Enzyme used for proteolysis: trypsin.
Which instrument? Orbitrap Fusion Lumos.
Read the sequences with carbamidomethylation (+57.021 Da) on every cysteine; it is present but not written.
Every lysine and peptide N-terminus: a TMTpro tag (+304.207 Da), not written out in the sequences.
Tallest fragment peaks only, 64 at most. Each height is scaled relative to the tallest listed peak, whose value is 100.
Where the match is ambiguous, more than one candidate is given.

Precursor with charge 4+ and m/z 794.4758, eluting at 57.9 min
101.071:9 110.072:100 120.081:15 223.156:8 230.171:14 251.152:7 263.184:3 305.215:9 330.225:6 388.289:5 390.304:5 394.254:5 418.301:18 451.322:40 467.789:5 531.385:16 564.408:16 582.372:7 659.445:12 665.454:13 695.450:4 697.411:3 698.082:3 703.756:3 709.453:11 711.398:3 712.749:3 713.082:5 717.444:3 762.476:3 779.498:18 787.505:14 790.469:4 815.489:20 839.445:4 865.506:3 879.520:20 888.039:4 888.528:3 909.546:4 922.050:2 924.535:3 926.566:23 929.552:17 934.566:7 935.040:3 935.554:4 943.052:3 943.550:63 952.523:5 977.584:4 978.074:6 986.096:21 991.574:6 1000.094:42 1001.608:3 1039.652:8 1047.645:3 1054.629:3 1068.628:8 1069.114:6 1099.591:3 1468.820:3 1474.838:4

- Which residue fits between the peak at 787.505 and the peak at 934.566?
  The two peaks differ by 147.061; this matches phenylalanine (F), residue mass 147.068.

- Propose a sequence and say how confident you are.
  - LIQQFLTLRPDQQLHIFNTLK (confidence 0.99)

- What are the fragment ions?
  110.072 = imm H; 943.550 = b13^2; 1000.094 = b14^2; 451.322 = y1; 926.566 = y5; 879.520 = b12^2; 815.489 = b11^2; 418.301 = b1; 779.498 = y4; 531.385 = b2; 564.408 = y2; 120.081 = imm F; 787.505 = b4; 665.454 = y3; 659.445 = b3; 709.453 = b9^2; 305.215 = intact tag; 101.071 = imm Q; 223.156 = int LH-28; 1068.628 = b15^2; 1039.652 = y6; 251.152 = int LH; 934.566 = b5; 991.574 = b14-17^2; 390.304 = a1; 713.082 = b15^3 isotope; 909.546 = y5-17; 935.040 = b13-17^2; 712.749 = b15^3; 762.476 = y4-17